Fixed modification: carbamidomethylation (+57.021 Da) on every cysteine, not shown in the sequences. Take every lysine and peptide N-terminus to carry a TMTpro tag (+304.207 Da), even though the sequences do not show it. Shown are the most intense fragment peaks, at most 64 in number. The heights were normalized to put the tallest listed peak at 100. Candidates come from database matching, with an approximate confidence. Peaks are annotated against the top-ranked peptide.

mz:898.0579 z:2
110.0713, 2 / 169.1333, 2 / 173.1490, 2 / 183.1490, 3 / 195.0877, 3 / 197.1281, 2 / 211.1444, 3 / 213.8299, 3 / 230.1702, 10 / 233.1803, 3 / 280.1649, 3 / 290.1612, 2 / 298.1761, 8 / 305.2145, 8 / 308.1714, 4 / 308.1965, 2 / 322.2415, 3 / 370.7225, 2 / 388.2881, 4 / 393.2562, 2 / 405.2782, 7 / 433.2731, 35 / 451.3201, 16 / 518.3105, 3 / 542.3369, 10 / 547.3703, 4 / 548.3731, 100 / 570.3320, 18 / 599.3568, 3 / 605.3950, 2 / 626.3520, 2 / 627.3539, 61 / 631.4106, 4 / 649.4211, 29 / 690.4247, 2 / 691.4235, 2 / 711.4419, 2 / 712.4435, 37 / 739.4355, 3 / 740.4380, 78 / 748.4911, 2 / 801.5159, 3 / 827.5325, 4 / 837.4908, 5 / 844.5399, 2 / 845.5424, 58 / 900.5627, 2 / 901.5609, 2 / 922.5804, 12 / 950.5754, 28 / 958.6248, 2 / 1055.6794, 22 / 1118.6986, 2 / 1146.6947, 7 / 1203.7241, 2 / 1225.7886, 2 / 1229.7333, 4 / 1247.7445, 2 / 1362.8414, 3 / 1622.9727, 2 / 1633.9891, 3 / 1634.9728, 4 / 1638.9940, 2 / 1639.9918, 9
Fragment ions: 548.37 (y2) | 740.44 (b4) | 627.35 (b3) | 845.54 (y5) | 712.44 (a4) | 433.27 (b1) | 649.42 (y3) | 950.58 (b6) | 1055.68 (y7) | 570.33 (b2) | 451.32 (y1) | 922.58 (a6) | 542.34 (a2) | 305.21 (cleaved tag) | 298.18 (PVT internal) | 405.28 (a1) | 1146.69 (b8) | 837.49 (b5) | 827.53 (y5-H2O) | 1229.73 (b9-H2O) | 631.41 (y3-H2O) | 308.17 (HGI internal) | 1362.84 (y10) | 280.16 (PVT-H2O internal) | 211.14 (IP internal) | 183.15 (IP-CO internal) | 195.09 (HG internal) | 599.36 (a3) | 197.13 (PV internal) | 748.49 (y4) | 1247.74 (b9) | 1118.70 (a8) | 169.13 (PV-CO internal) | 110.07 (immonium H) | 1225.79 (y9) | 958.62 (y6) | 308.20 (PIP internal)
Peptide call: QHGIPIPVTPK
P(correct): 99%
Modifications: only the fixed ones; Elemental formula: C71[13C]14H141N17[15N]4O20; Theoretical neutral mass: 1794.1013 Da; Mass error: -0.0 ppm; Matched intensity: 88%; Cleavages seen: 10 of 10; Order not fixed by the main ion series: none

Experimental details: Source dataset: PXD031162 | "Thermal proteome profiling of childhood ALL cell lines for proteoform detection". Species of origin: Homo sapiens. The sample: material: cells; health: childhood B cell precursor acute lymphoblastic leukemia; extract: soluble protein after heat treatment; fraction: 56. For digestion, trypsin was used. Fragment spectra were generated by HCD and measured on Q Exactive HF.